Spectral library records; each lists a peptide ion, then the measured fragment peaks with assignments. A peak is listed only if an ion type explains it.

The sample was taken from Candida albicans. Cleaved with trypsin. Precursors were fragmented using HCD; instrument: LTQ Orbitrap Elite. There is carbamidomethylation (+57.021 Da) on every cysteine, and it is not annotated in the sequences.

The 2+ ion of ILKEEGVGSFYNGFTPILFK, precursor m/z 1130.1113
moz: 120.082 | intensity: 199 | annotation: immonium F
moz: 129.103 | intensity: 999 | annotation: y1-H2O
moz: 130.087 | intensity: 81 | annotation: y1-NH3
moz: 136.077 | intensity: 107 | annotation: immonium Y
moz: 147.114 | intensity: 221 | annotation: y1
moz: 183.151 | intensity: 195 | annotation: int. PI-CO
moz: 199.182 | intensity: 158 | annotation: a2
moz: 211.146 | intensity: 178 | annotation: int. PI
moz: 227.176 | intensity: 80 | annotation: b2
moz: 240.135 | intensity: 66 | annotation: int. KE-H2O
moz: 242.187 | intensity: 115 | annotation: int. LK
moz: 258.146 | intensity: 69 | annotation: int. KE
moz: 276.172 | intensity: 45 | annotation: y2-H2O
moz: 294.183 | intensity: 308 | annotation: y2
moz: 312.194 | intensity: 52 | annotation: int. TPI
moz: 324.230 | intensity: 131 | annotation: int. PIL
moz: 369.178 | intensity: 61 | annotation: int. KEE-H2O
moz: 387.190 | intensity: 74 | annotation: int. KEE
moz: 407.268 | intensity: 235 | annotation: y3
moz: 415.184 | intensity: 52 | annotation: int. EEGV
moz: 425.278 | intensity: 38 | annotation: int. TPIL
moz: 444.211 | intensity: 38 | annotation: int. KEEG
moz: 466.306 | intensity: 82 | annotation: b4-H2O
moz: 471.300 | intensity: 42 | annotation: int. PILF
moz: 484.315 | intensity: 155 | annotation: b4
moz: 613.362 | intensity: 110 | annotation: b5
moz: 617.406 | intensity: 506 | annotation: y5
moz: 670.385 | intensity: 39 | annotation: b6
moz: 718.456 | intensity: 148 | annotation: y6
moz: 751.436 | intensity: 50 | annotation: b7-H2O
moz: 769.452 | intensity: 125 | annotation: b7
moz: 865.521 | intensity: 38 | annotation: y7
moz: 922.552 | intensity: 98 | annotation: y8
moz: 1017.028 | intensity: 92 | annotation: y18++
moz: 1036.589 | intensity: 78 | annotation: y9
moz: 1060.565 | intensity: 39 | annotation: b10
moz: 1121.601 | intensity: 37 | annotation: precursor-NH3++
moz: 1199.655 | intensity: 84 | annotation: y10
moz: 1433.742 | intensity: 53 | annotation: y12
moz: 1490.780 | intensity: 207 | annotation: y13
moz: 1491.776 | intensity: 223 | annotation: y13 isotope
moz: 1642.804 | intensity: 46 | annotation: b15
moz: 1643.803 | intensity: 57 | annotation: b15 isotope
moz: 1646.873 | intensity: 119 | annotation: y15
Posterior probability: 99%

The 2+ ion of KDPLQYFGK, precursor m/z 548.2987
moz: 101.072 | intensity: 87 | annotation: immonium Q
moz: 101.108 | intensity: 66 | annotation: a1
moz: 120.082 | intensity: 434 | annotation: immonium F
moz: 129.103 | intensity: 999 | annotation: y1-H2O
moz: 130.087 | intensity: 180 | annotation: y1-NH3
moz: 136.076 | intensity: 803 | annotation: immonium Y
moz: 147.114 | intensity: 298 | annotation: y1
moz: 186.125 | intensity: 63 | annotation: y2-H2O
moz: 204.135 | intensity: 214 | annotation: y2
moz: 226.120 | intensity: 184 | annotation: b2-H2O
moz: 227.104 | intensity: 86 | annotation: b2-NH3
moz: 244.131 | intensity: 159 | annotation: b2
moz: 339.205 | intensity: 211 | annotation: int. PLQ
moz: 351.204 | intensity: 126 | annotation: y3
moz: 426.738 | intensity: 99 | annotation: y7++
moz: 502.268 | intensity: 68 | annotation: int. PLQY
moz: 514.268 | intensity: 147 | annotation: y4
moz: 625.304 | intensity: 67 | annotation: y5-NH3
moz: 642.328 | intensity: 95 | annotation: y5
moz: 755.415 | intensity: 63 | annotation: y6
moz: 852.466 | intensity: 324 | annotation: y7
moz: 892.457 | intensity: 66 | annotation: b7
moz: 967.490 | intensity: 99 | annotation: y8
Posterior probability: 99%

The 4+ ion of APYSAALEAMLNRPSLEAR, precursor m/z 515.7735
moz: 102.056 | intensity: 553 | annotation: immonium E
moz: 104.054 | intensity: 257 | annotation: immonium M
moz: 136.076 | intensity: 999 | annotation: immonium Y
moz: 158.093 | intensity: 170 | annotation: y1-NH3
moz: 175.120 | intensity: 683 | annotation: y1
moz: 246.157 | intensity: 502 | annotation: y2
moz: 348.157 | intensity: 126 | annotation: int. PYS
moz: 419.193 | intensity: 135 | annotation: b4
moz: 471.762 | intensity: 356 | annotation: y8++
moz: 490.232 | intensity: 193 | annotation: b5
moz: 528.305 | intensity: 712 | annotation: y9++
moz: 533.275 | intensity: 149 | annotation: a6
moz: 561.268 | intensity: 308 | annotation: b6
moz: 593.825 | intensity: 515 | annotation: y10++
moz: 629.343 | intensity: 646 | annotation: y11++
moz: 672.374 | intensity: 238 | annotation: y6
moz: 674.359 | intensity: 122 | annotation: b7
moz: 684.859 | intensity: 152 | annotation: y12-H2O++
moz: 693.866 | intensity: 281 | annotation: y12++
Posterior probability: 99%